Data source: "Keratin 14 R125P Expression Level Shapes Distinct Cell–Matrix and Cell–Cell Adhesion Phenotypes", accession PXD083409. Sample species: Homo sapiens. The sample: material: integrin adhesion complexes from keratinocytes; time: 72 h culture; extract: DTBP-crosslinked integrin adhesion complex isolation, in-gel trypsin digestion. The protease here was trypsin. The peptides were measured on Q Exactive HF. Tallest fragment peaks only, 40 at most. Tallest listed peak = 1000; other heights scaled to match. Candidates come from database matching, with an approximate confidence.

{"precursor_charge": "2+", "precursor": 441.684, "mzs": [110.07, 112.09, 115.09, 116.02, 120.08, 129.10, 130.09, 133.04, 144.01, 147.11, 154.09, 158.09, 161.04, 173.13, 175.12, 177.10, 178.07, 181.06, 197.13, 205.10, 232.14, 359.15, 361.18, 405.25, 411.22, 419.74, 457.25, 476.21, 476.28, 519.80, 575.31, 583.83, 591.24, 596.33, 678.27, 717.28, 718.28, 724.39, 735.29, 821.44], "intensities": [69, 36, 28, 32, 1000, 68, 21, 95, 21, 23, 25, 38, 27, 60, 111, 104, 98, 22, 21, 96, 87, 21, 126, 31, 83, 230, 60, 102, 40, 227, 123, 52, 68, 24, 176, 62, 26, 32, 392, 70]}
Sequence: FGSDDEGR 0.99
Modifications: none | Elemental formula: C35H51N11O16 | Intensity explained: 60% | Bonds covered: 7 of 7 | Protein match: Parathyroid hormone-related protein (PTHLH, P12272) | Order not fixed by the main ion series: none
Matched peaks: 112.09 (R-NH3 immonium); 120.08 (F immonium); 158.09 (y1-NH3); 175.12 (y1); 177.10 (a2); 205.10 (b2); 232.14 (y2); 359.15 (y7-H2O^2+); 361.18 (y3); 476.21 (y4); 591.24 (y5); 678.27 (y6); 717.28 (y7-H2O); 735.29 (y7)